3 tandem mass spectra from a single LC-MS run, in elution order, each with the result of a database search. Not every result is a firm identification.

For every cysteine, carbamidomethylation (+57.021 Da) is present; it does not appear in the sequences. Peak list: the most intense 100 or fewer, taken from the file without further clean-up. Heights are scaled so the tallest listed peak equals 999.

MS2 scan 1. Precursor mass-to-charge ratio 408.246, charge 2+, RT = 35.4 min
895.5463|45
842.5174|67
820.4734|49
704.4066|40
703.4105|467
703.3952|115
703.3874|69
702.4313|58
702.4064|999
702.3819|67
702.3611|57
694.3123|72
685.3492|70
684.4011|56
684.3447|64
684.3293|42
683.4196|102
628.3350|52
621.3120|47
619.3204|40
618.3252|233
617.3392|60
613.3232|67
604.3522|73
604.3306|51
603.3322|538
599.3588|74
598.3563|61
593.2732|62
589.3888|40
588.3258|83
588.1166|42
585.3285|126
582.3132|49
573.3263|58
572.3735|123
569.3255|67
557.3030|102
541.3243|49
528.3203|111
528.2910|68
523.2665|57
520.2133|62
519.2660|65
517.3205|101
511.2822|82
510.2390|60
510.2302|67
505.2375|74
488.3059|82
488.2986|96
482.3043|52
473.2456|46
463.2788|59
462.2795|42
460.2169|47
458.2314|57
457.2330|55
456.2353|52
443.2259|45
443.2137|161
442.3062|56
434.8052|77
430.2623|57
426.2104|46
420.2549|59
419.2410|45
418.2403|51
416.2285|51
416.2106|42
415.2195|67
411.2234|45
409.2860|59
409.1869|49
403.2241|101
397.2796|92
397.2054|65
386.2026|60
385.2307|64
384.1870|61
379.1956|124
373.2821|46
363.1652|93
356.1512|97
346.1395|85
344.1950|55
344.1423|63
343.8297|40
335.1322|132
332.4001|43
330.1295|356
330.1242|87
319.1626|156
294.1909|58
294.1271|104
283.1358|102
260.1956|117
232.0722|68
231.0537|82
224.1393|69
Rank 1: IVDDLLK [80%]
What each peak is:
| m/z | ion |
|---|---|
| 260.1956 | y_2 |
| 330.1295 | VDD internal |
| 344.1423 | DDL internal |
| 373.2821 | y_3 |
| 415.2195 | a_4 |
| 443.2137 | b_4 |
| 488.3059 | y_4 |
| 585.3285 | y_5-H2O |
| 603.3322 | y_5 |
| 604.3306 | y_5 iso1 |
| 684.4011 | y_6-H2O |
| 702.4064 | y_6 |

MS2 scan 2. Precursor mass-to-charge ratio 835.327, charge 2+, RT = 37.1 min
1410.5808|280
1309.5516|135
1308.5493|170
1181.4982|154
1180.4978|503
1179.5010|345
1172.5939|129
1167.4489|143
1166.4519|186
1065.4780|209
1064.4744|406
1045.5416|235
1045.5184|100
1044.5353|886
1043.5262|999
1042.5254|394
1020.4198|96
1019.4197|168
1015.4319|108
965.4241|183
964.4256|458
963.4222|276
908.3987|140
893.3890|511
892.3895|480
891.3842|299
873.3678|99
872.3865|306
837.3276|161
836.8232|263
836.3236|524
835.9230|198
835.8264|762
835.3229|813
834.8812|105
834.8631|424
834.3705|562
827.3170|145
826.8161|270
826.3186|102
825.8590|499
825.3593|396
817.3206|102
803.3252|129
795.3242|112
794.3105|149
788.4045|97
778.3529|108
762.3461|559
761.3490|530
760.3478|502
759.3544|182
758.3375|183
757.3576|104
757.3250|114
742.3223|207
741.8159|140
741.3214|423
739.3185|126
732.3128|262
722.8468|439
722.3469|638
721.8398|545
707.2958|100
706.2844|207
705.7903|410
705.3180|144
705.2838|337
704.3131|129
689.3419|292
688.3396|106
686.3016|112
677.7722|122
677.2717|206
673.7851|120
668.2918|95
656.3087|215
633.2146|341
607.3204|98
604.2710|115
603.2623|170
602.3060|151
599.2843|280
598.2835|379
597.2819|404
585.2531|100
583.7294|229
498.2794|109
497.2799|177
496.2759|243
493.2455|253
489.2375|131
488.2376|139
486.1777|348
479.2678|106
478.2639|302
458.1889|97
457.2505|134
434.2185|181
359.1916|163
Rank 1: EMGWM[Oxidation]M[Oxidation]DTYSMQK [90%]
PTMs: oxidation on M5 and oxidation on M6 | Calculated mass: 1668.6292 Da | Protein match: Glutamate dehydrogenase (NEF87_004432, A0ABY6HZ48) | Order not fixed by the main ion series: E1-M2, G3-W4, S10-K13
What each peak is:
| m/z | ion |
|---|---|
| 486.1777 | b_4-H2O |
| 493.2455 | y_4 |
| 583.7294 | y_9++ |
| 633.2146 | b_5-H2O |
| 656.3087 | y_5 |
| 705.2838 | y_11++ |
| 705.7903 | y_11++ iso1 |
| 757.3576 | y_6 |
| 803.3252 | parent-CH4SO++ |
| 826.3186 | parent-H2O++ |
| 826.8161 | parent-NH3++ |
| 827.3170 | parent-NH3++ iso1 |
| 835.3229 | parent++ |
| 835.8264 | parent++ iso1 |
| 836.3236 | parent++ iso2 |
| 836.8232 | parent++ iso3 |
| 872.3865 | y_7 |
| 1019.4197 | y_8 |
| 1020.4198 | y_8 iso1 |
| 1166.4519 | y_9 |
| 1167.4489 | y_9 iso1 |

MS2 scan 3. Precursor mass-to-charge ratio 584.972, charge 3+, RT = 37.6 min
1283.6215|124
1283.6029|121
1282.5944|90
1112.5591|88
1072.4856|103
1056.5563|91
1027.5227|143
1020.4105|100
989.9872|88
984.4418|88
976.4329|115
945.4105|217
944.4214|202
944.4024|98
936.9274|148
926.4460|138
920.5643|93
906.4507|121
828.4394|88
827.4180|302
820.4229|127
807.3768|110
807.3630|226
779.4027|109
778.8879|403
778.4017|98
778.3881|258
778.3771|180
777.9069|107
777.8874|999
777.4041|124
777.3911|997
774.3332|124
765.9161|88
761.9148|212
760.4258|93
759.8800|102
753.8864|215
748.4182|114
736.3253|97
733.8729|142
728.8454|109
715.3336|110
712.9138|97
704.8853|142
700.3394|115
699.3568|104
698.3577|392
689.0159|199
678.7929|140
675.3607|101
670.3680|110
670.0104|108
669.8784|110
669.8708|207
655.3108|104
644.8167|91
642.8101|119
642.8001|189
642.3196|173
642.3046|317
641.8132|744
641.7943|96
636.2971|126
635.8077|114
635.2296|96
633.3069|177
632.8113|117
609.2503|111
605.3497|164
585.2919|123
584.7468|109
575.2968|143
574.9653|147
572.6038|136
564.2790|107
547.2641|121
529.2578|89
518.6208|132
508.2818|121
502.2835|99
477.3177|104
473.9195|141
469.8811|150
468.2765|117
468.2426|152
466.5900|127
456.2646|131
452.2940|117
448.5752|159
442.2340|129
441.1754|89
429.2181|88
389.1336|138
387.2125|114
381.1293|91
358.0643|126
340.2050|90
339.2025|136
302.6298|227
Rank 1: no reliable match

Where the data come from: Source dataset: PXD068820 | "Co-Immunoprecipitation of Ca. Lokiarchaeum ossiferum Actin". Organism: Candidatus Lokiarchaeum ossiferum. Sample conditions: material: formaldehyde-crosslinked cell lysate; treatment: IgG beads (control); extract: immunoprecipitation, on-bead digest. For digestion, trypsin was used. The measurements were made on timsTOF HT.